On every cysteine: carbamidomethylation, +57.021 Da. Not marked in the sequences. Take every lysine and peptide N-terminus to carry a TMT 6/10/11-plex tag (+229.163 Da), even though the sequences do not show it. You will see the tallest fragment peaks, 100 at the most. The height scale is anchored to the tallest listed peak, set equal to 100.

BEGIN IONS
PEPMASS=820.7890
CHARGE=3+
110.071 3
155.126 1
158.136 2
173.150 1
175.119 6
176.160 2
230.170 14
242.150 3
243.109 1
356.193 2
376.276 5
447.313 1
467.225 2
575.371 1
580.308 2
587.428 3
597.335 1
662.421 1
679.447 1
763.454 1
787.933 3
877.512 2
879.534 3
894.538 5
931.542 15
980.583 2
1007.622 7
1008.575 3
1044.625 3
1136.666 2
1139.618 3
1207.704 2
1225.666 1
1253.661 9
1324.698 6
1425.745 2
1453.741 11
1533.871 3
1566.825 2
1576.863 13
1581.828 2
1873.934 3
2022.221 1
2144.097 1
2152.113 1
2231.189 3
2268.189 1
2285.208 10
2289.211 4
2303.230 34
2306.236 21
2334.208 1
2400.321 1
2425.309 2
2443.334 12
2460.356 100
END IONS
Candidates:
  KYEEMNAEISQFKR (prob. 99%)
Formula: C101[13C]12H181N24[15N]3O31S | Calculated monoisotopic mass: 2459.3451 Da | Precursor mass error: +0.0 ppm | Matched intensity: 55% | Backbone bonds with an ion: 10 of 13 | Protein match: Guanylate-binding protein 6 (GBP6, Q6ZN66) | Location: 567-580
Assignments:
y1: 175.12
intact tag: 230.17
b1: 587.43
y3-NH3: 662.42
y3: 679.45
y5-NH3: 877.51
b3: 879.53
y5: 894.54
a4: 980.58
y6: 1007.62
b4: 1008.58
y7: 1136.67
b5: 1139.62
y8: 1207.70
a6: 1225.67
b6: 1253.66
b7: 1324.70
a8: 1425.75
b8: 1453.74
b9: 1566.83
y11: 1581.83
y13: 1873.93
precursor: 2460.36

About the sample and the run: The sample under study is from Homo sapiens. Conditions of this sample: material: esophageal biopsy; multiplexed: Barrett's esophagus, paired adjacent normal and non-Barrett's control biopsies. Protease for the digest: trypsin. Acquisition was done on Q Exactive HF-X. Multiply charged fragments may be listed at their singly charged m/z, since the data were charge-deconvoluted.